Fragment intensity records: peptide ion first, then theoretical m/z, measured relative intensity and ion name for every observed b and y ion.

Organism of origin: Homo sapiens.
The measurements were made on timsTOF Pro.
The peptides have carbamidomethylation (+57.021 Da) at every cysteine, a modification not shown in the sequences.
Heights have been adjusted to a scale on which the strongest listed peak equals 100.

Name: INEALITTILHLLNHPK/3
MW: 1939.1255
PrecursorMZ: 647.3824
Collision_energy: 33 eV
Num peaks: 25
228.134 36 b2
244.166 44 y2
357.177 54 b3
381.224 37 y3
428.214 42 b4
429.751 73 y7++
495.267 44 y4
541.298 48 b5
542.835 40 y9++
593.359 100 y10++
608.352 19 y5
610.356 34 b11++
643.883 55 y11++
700.425 31 y12++
721.436 37 y6
723.440 32 b13++
756.967 82 y13++
792.485 55 y14++
857.007 56 y15++
858.494 83 y7
914.028 58 y16++
971.578 41 y8
1084.663 17 y9
1185.710 30 y10
1286.758 8 y11

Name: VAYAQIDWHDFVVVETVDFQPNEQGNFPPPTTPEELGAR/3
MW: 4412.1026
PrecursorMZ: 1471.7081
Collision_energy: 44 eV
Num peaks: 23
303.178 38 y3
416.262 52 y4
632.830 21 y12++
763.386 11 y14++
771.400 44 y7
872.447 35 y8
973.495 36 y9
986.994 44 b17++
1025.995 46 y19++
1084.521 10 b9
1090.024 35 y20++
1163.559 69 y21++
1167.600 36 y11
1182.071 54 b20++
1221.072 11 y22++
1264.653 100 y12
1346.616 22 b11
1411.722 22 y13
1416.169 11 b24++
1435.186 28 y26++
1445.685 48 b12
1484.720 54 y27++
1575.236 52 b27++

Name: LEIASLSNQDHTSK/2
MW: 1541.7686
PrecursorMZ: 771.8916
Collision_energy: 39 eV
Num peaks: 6
243.134 96 b2
356.218 67 b3
472.251 47 y4
916.412 24 y8
1116.528 100 y10
1187.565 82 y11

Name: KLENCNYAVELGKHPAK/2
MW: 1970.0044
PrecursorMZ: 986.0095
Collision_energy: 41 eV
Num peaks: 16
315.203 100 y3
371.229 64 b3
452.262 70 y4
485.272 72 b4
580.357 58 y5
637.378 61 y6
645.302 30 b5
750.462 62 y7
759.345 82 b6
879.505 81 y8
978.573 31 y9
993.446 14 b8
1092.514 34 b9
1326.716 38 y12
1391.662 30 b12
1519.757 39 b13

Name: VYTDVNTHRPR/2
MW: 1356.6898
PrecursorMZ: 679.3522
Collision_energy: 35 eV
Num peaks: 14
263.139 43 b2
272.172 100 y2
364.187 64 b3
479.214 83 b4
565.332 56 y4
578.282 10 b5
666.379 27 y5
692.325 21 b6
780.422 58 y6
879.491 22 y7
930.432 22 b8
994.518 25 y8
1086.533 10 b9
1095.565 10 y9

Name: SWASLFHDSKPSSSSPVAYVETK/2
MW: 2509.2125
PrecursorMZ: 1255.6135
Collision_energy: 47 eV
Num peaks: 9
274.119 17 b2
476.271 17 y4
710.372 33 y6
829.399 8 b7
906.493 36 y8
944.426 8 b8
1254.621 27 y12
1256.606 100 b11
1351.674 8 y13

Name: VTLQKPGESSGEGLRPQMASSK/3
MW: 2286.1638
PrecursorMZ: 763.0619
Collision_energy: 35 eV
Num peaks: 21
442.266 22 b4
523.254 12 y5
537.790 100 y10++
570.361 51 b5
607.307 22 b12++
674.338 40 y13++
748.366 51 y7
770.410 39 b15++
782.375 35 y15++
810.886 44 y16++
853.478 13 b8
859.412 78 y17++
923.460 28 y18++
984.004 38 b19++
987.489 10 y19++
1044.031 35 y20++
1071.036 62 b21++
1094.555 39 y21++
1213.606 28 b12
1260.636 11 y12
1434.701 47 y14

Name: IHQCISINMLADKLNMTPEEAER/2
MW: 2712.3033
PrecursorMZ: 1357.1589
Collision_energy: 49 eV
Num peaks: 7
379.209 70 b3
539.240 19 b4
652.324 100 b5
962.425 21 y8
1317.647 40 y11
1432.674 72 y12
1524.766 49 b13

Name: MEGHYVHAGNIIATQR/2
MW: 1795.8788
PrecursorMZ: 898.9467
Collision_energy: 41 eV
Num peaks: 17
455.171 35 b4
475.262 50 y4
588.346 18 y5
618.234 100 b5
701.430 41 y6
717.302 65 b6
815.473 21 y7
854.361 50 b7
872.495 29 y8
925.398 17 b8
943.532 38 y9
982.420 9 b9
1080.591 43 y10
1096.463 18 b10
1179.659 10 y11
1322.631 10 b12
1342.723 33 y12

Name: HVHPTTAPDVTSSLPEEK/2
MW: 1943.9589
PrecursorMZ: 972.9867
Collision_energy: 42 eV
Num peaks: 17
276.155 100 y2
374.194 89 b3
405.198 52 y3
502.251 63 y4
572.294 27 b5
615.335 43 y5
673.342 35 b6
744.379 63 b7
789.399 17 y7
890.447 14 y8
956.458 46 b9
989.515 62 y9
1055.527 46 b10
1201.595 29 y11
1272.632 46 y12
1443.723 12 b14
1571.780 12 y15

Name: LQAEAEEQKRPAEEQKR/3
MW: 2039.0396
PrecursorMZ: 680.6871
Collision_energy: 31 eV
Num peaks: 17
242.150 75 b2
313.187 38 b3
431.272 39 y3
442.230 31 b4
513.267 20 b5
560.315 35 y4
592.307 48 b10++
635.355 74 y10++
699.876 9 y11++
764.397 51 y12++
771.352 53 b7
799.916 30 y13++
857.448 34 y7
864.437 57 y14++
899.956 100 y15++
933.471 12 b16++
963.985 38 y16++

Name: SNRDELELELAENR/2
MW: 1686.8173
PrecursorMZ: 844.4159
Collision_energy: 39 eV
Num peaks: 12
289.162 100 y2
418.204 13 y3
473.210 63 b4
489.242 54 y4
602.253 51 b5
602.326 12 y5
715.337 43 b6
731.368 54 y6
844.380 89 b7
844.452 13 y7
957.464 15 b8
973.495 68 y8

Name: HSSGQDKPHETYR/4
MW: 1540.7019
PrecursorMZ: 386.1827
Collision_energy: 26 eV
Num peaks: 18
220.119 49 y3++
225.098 25 b2
312.130 19 b3
338.182 46 y2
353.169 35 y5++
369.152 40 b4
401.696 14 y6++
439.230 73 y3
497.210 20 b5
523.257 23 y8++
552.247 12 b10++
568.273 100 y4
612.237 23 b6
615.797 5 y10++
705.331 32 y5
740.332 15 b7
802.384 40 y6
837.385 6 b8